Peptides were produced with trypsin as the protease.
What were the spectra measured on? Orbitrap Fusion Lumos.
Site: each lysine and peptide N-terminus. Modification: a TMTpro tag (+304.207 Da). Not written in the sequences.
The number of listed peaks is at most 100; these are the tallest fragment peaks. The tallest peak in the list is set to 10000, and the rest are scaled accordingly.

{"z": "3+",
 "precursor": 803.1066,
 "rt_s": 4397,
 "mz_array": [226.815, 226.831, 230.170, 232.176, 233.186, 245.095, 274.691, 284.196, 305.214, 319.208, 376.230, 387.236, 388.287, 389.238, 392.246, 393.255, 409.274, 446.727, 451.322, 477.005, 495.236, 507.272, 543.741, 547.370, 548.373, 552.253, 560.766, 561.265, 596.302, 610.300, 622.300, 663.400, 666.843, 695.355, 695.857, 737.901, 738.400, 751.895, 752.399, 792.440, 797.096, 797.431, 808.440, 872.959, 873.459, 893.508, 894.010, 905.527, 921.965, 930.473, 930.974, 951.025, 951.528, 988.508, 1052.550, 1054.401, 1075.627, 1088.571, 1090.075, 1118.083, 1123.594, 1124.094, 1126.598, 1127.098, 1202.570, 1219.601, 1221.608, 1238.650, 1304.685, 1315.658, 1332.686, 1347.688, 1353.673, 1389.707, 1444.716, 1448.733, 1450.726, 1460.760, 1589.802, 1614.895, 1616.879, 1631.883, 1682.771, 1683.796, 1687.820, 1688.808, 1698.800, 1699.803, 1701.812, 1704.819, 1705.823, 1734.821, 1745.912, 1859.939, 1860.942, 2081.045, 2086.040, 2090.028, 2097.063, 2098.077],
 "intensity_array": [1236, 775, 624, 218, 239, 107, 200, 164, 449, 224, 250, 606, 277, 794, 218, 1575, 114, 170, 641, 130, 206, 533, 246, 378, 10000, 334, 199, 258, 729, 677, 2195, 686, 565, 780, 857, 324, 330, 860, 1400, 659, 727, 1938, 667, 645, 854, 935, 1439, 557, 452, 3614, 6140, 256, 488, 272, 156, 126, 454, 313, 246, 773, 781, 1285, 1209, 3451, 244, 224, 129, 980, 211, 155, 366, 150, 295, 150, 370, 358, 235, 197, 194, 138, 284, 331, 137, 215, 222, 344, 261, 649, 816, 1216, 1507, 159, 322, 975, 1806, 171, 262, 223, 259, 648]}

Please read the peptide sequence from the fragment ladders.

The precursor m/z of 803.1066 at charge 3+ translates to a neutral mass of 2406.298 Da.

y series read C-terminus first; origin at water plus a proton (19.018):
y1 451.322: +432.304 = K(+304.21)
y2 548.373: +97.051 = P
y3 663.400: +115.027 = D
y4 792.440: +129.040 = E
y5 905.527: +113.087 = L/I
y7 1075.627: +170.100 = maybe A + V, or G + L/I; order not shown
From: last y ion; to: whole peptide (MH+); difference: 1331.68 = an open gap

b ions read from the N-terminal end; the starting point is a proton (1.007):
b1 392.246: +391.239 = S with the terminal +304.21
b2 507.272: +115.026 = D
b3 622.300: +115.028 = D
b? 1219.601: +597.301 = an open gap
b? 1332.686: +113.085 = L/I
b? 1389.707: +57.021 = G
b? 1859.939: +470.232 = an open gap
How far from the last b ion to MH+ minus water? 529.36 = maybe K(+304.21) + P; order not shown

Joining the ladders at b 1389.707 and y 905.527: 113.08 = L/I

Sequence with mass gaps: SDD[597.301 Da]LGLLEDPK. L stands for leucine or isoleucine, which have the same mass.

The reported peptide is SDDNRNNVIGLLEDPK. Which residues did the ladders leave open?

597.301 = NRNNV (calculated 597.298)
Whole peptide: calculated 2406.300 Da, measured 2406.298.

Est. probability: 0.99
Fragment assignments: y2²⁺ 274.691, internal IGL 284.196, tag ion 305.214, b1 392.246, b5²⁺ 446.727, y1 451.322, b6-NH3²⁺ 495.236, b2 507.272, y2 548.373, b7-NH3²⁺ 552.253, b7²⁺ 560.766, b7²⁺ isotope 561.265, b8²⁺ 610.300, b3 622.300, y3 663.400, b9²⁺ 666.843, b10²⁺ 695.355, b10²⁺ isotope 695.857, b11²⁺ 751.895, b11²⁺ isotope 752.399, y4 792.440, prec-H2O³⁺ 797.096, prec-NH3³⁺ 797.431, b12²⁺ 808.440, b13²⁺ 872.959, b13²⁺ isotope 873.459, y13²⁺ 893.508, y13²⁺ isotope 894.010, y5 905.527, b14-NH3²⁺ 921.965, b14²⁺ 930.473, b14²⁺ isotope 930.974, y14²⁺ 951.025, y14²⁺ isotope 951.528, y7 1075.627, b8-NH3 1202.570, b8 1219.601, a9 1304.685, b9-NH3 1315.658, b9 1332.686, b10 1389.707, b14 1859.939, b14 isotope 1860.942